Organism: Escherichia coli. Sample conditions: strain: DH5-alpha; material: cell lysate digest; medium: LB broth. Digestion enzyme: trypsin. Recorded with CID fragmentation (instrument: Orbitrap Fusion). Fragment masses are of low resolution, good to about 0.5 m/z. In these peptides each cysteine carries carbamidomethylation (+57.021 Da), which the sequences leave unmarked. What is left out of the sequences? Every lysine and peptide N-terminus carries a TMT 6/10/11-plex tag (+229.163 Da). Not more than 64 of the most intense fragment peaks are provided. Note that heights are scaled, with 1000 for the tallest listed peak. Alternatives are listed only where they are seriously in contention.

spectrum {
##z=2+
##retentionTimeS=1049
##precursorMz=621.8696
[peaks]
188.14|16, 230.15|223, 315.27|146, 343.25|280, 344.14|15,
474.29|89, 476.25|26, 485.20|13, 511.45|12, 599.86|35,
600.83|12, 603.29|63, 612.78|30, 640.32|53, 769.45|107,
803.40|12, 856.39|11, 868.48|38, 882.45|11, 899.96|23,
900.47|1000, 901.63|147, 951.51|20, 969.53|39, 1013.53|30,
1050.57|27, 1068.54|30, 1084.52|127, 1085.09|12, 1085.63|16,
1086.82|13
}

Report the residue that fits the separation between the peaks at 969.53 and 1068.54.
Spacing 99.01 -> valine (V), residue mass 99.07.

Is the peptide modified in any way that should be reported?
No, nothing to report.

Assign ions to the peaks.
474.29 [y4], 603.29 [y5 +E], 900.47 [y8 +PAE], 343.25 [b1 +I], 640.32 [b4 +PAE], 769.45 [b5 +E], 868.48 [b6 +V], 969.53 [b7 +T], 1068.54 [b8 +V], 882.45 [y8-H2O], 951.51 [b7-H2O], 1050.57 [b8-H2O], 315.27 [a1], 612.78 [prec-H2O++], 901.63 [y8 isotope]

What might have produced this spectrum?
IPAEEVTVR
ID confidence: very strong

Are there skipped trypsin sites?
No, none.

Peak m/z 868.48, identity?
m/z 868.48 is identified as b6, representing the first 6 residues (IPAEEV), charge 1+.